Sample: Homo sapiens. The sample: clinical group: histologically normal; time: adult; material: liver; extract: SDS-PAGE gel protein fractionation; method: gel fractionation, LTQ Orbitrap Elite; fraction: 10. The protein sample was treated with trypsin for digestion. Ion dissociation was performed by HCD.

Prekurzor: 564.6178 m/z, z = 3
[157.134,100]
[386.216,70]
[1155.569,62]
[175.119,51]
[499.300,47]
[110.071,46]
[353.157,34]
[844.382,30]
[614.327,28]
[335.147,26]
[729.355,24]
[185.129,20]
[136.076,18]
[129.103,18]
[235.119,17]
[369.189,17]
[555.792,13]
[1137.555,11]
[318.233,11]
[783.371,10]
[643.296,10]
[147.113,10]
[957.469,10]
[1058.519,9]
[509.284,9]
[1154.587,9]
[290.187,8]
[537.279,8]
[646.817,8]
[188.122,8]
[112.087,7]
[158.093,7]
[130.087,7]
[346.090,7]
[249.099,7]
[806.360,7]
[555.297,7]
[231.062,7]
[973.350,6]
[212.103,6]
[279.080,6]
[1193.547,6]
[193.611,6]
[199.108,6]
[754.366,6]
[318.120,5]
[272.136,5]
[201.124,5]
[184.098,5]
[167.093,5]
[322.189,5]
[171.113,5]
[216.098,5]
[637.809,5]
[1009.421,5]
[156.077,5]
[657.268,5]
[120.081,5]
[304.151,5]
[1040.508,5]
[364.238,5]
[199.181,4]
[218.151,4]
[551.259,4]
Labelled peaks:
- y1 +R, 175.119
- y3 +PN, 386.216
- y3^2+, 193.611
- y4 +L, 499.300
- y5 +D, 614.327
- y6 +D, 729.355
- y7 +N[Deamidated], 844.382
- y8 +L, 957.469
- y9 +T, 1058.519
- y10 +P, 1155.569
- y11^2+ +H, 646.817
- y13^2+ +SQ, 754.366
- b2 +AL, 185.129
- b5 +SQH, 537.279
- b11, 1193.547
- y1-17, 158.093
- y2-17, 272.136
- y3-17, 369.189
- y9-18, 1040.508
- y10-18, 1137.555
- y11-18^2+, 637.809
- a2, 157.134
- a5, 509.284
- internal PT-28, 171.113
- internal PT, 199.108
- internal LS, 201.124
- internal PN, 212.103
- internal SQ, 216.098
- internal N[Deamidated]D, 231.062
- internal HP, 235.119
- internal SQH-18, 335.147
- internal N[Deamidated]DD, 346.090
- internal SQH, 353.157
- imm H, 110.071
- imm R-17, 112.087
ID: ALSQHPTLN[Deamidated]DDLPNR
Assignment confidence: confident
Lower-ranked matches: none in contention
Mods: deamidation on N9
Molecular formula: C71H114N22O26
Mass error: +2.4 ppm
Share of listed intensity explained: 77%
Cleavages seen: 11 of 14
Residues the ladder does not order: A1-L2, S3-Q4, P13-N14